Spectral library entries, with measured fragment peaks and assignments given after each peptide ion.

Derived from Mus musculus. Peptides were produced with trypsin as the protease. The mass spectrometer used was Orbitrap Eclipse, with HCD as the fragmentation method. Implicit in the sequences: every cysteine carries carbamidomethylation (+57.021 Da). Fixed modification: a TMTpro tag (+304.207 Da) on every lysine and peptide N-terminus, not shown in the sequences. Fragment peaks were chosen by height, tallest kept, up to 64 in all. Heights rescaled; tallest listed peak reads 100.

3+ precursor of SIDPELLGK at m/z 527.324
181.601=1
199.108=5 = int(PE-CO)
199.181=4
227.103=14 = int(PE)
230.171=4
233.181=1
305.215=3 = tag ion
310.683=1
340.187=2 = int(PEL)
342.130=1 = int(DPE)
359.209=5
388.289=1
392.247=8 = b1
423.731=3
451.321=12 = y1
477.336=2 = a2
480.273=1
487.321=1 = b2-H2O
505.332=11 = b2
507.339=3
508.342=93 = y2
522.358=1
602.348=2 = b3-H2O
619.356=4
620.359=100 = b3
620.422=1
621.427=29 = y3
717.412=6 = b4
734.511=6 = y4
818.459=11 = a5
828.443=2 = b5-H2O
845.452=2
846.454=90 = b5
931.543=4 = a6
959.538=14 = b6
Probability correct: 99%

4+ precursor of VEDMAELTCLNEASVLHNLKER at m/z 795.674
175.119=7 = y1
181.603=17
201.087=11 = int(AE)
215.139=5 = int(LT)
230.171=5
243.134=3 = int(EL)
244.093=5 = int(NE)
246.127=9 = int(CL-CO)
262.086=9 = int(TC)
274.122=4 = int(CL)
305.215=5 = tag ion
315.131=3 = int(NEA)
388.165=4 = int(CLN)
388.288=4
390.201=9
404.284=11 = b1
425.719=14
451.320=8
490.240=8
533.326=7 = b2
546.781=4
550.829=14 = y6 2+
588.301=5
597.306=8
607.371=12 = y7 2+
629.836=5
648.353=65 = b3
656.906=9 = y8 2+
700.421=22 = y9 2+
735.940=26 = y10 2+
751.400=3 = a4
779.394=57 = b4
791.456=4 = y11-H2O 2+
800.462=22 = y11 2+
822.435=3 = a5
848.970=7 = y12-NH3 2+
849.549=3 = y4
850.431=56 = b5
857.482=42 = y12 2+
862.967=8
905.513=5 = y13-NH3 2+
914.025=19 = y13 2+
951.479=9 = a6
963.591=13 = y5
978.471=5
979.473=100 = b6
985.530=8 = y14-NH3 2+
994.041=22 = y14 2+
1036.052=7 = y15-NH3 2+
1044.564=24 = y15 2+
1064.563=3 = a7
1092.558=16 = b7
1100.650=18 = y6
1175.596=11 = b8-H2O
1193.606=6 = b8
1213.734=16 = y7
1258.666=6
1399.834=8 = y9
1470.872=6 = y10
1553.820=6
1557.839=3
1558.836=5
1599.912=4 = y11
1666.907=4
Probability correct: 99%